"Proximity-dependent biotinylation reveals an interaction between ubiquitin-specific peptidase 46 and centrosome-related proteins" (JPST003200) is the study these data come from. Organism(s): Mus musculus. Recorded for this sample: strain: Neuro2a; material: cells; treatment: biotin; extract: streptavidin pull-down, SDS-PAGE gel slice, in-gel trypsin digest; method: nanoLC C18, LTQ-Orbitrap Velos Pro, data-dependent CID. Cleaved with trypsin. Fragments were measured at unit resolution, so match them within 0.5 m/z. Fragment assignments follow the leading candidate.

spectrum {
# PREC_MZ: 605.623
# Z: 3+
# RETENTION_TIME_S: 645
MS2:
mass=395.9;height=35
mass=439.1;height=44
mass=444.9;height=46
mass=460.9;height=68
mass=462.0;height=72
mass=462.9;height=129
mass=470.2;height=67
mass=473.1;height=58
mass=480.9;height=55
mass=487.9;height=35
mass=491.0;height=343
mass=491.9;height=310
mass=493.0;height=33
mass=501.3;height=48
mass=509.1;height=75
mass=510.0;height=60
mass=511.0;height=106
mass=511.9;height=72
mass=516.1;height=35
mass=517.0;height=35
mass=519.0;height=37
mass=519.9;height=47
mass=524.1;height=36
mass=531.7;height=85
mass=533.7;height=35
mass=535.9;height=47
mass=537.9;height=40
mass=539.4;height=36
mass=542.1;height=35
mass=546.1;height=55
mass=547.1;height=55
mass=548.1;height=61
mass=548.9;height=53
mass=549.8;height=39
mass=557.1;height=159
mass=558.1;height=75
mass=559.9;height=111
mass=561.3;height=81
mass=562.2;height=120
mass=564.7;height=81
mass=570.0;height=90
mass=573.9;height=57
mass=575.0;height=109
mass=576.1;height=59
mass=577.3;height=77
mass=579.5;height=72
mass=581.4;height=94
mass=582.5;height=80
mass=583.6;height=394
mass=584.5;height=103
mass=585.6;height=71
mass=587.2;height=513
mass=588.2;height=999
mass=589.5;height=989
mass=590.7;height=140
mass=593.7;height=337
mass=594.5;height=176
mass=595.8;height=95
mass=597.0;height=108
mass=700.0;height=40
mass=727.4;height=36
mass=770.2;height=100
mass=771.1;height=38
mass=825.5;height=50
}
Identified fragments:
y9^2+ 583.6
b5 562.2
y9-H2O^2+ 575.0
Shortlist:
1. FLTTVSM(+15.99)EQPEM(+15.99)LEK (90%)
PTMs: oxidation on M7 and oxidation on M12; Chemical formula: C78H127N17O28S2; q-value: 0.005; Species: Mus musculus; Precursor neutral mass: 1813.847 Da